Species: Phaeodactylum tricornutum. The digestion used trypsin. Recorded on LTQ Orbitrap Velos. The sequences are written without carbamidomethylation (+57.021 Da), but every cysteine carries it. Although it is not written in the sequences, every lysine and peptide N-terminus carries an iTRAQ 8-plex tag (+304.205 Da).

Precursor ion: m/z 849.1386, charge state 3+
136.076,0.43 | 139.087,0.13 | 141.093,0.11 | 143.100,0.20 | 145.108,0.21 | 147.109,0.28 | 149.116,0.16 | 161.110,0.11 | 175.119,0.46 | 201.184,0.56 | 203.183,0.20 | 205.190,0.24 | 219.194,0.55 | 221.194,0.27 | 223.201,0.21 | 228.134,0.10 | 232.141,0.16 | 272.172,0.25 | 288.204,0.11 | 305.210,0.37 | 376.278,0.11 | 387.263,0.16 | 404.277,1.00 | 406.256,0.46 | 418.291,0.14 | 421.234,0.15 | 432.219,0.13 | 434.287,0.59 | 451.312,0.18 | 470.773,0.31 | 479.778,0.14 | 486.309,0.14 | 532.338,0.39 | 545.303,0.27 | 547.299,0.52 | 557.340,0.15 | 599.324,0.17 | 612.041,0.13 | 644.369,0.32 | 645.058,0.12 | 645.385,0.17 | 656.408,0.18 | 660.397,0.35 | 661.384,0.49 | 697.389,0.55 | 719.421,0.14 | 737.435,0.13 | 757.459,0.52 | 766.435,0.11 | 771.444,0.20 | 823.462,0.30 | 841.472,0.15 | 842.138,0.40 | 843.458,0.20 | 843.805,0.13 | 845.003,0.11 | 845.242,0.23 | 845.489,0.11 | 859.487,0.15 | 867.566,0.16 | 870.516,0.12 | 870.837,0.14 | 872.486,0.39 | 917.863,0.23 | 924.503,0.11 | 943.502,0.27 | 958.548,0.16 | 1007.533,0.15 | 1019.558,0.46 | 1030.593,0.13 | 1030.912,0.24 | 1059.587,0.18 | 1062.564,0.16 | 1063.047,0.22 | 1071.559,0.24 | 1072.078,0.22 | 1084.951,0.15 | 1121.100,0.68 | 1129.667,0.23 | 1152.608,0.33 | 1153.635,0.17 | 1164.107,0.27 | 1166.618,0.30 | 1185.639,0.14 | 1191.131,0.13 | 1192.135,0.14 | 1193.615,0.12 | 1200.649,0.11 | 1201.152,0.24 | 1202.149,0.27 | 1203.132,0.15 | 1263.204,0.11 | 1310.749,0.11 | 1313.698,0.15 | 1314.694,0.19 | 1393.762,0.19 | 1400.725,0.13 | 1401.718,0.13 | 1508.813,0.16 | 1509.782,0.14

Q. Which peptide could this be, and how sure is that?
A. VQQYTLDTYFDKFLR (99%)

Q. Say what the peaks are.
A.
136.076 → Y immonium
175.119 → y1
288.204 → y2
305.210 → whole tag
404.277 → b1
434.287 → y4 2+
532.338 → b2
660.397 → b3
697.389 → y8 2+
823.462 → b4
843.458 → precursor-NH3 3+
867.566 → y4
924.503 → b5
943.502 → y12 2+
1007.533 → y13 2+
1062.564 → y14-H2O 2+
1063.047 → y14-NH3 2+
1071.559 → y14 2+
1121.100 → b13-NH3 2+
1129.667 → y6
1152.608 → b7
1393.762 → y8
1508.813 → y9

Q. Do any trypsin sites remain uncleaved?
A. 1, located after K12.